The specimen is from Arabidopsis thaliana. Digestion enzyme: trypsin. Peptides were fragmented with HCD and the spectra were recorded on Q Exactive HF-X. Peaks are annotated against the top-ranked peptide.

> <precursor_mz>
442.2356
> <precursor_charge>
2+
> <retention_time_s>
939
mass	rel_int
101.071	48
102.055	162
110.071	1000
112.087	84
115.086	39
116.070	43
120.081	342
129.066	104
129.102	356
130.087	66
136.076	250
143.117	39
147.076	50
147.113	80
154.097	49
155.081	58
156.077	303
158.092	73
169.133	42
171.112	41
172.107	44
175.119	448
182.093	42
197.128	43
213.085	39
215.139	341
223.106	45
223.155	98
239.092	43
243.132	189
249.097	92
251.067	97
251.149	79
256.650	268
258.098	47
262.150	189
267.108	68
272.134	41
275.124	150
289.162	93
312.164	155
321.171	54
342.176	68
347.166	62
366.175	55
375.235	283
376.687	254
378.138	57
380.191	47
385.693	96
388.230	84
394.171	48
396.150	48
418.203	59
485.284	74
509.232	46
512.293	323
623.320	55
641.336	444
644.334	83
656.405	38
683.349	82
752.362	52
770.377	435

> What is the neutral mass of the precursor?
A neutral mass of 882.457 Da follows from (m/z − 1.00728) × 2.

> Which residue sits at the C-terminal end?
Arginine, i.e. R.

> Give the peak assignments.
y1 +R 175.119
y2 +S 262.150
y3 +L 375.235
y4 +H 512.293
y4++ 256.650
y5 +E 641.336
y5++ 321.171
y6 +E 770.377
y6++ 385.693
b2 +IE 243.132
b4 +EH 509.232
y1-NH3 158.092
y5-H2O 623.320
y5-H2O++ 312.164
y6-H2O 752.362
y6-H2O++ 376.687
a2 215.139
internal-HL-CO 223.155
internal-EH-H2O 249.097
internal-HL 251.149
internal-EH 267.108
internal-EEH-H2O 378.138
internal-EHL 380.191
internal-EEH 396.150
immonium E 102.055
immonium H 110.071
immonium R-NH3 112.087

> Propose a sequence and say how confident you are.
IEEHLSR
Confidence: 99%
Also possible: none close

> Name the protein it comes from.
Gamma carbonic anhydrase 2, mitochondrial (GAMMACA2, Q9C6B3), residues 35 to 41.

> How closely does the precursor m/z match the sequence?
Against the calculated m/z of 442.2352, the error is +0.8 ppm.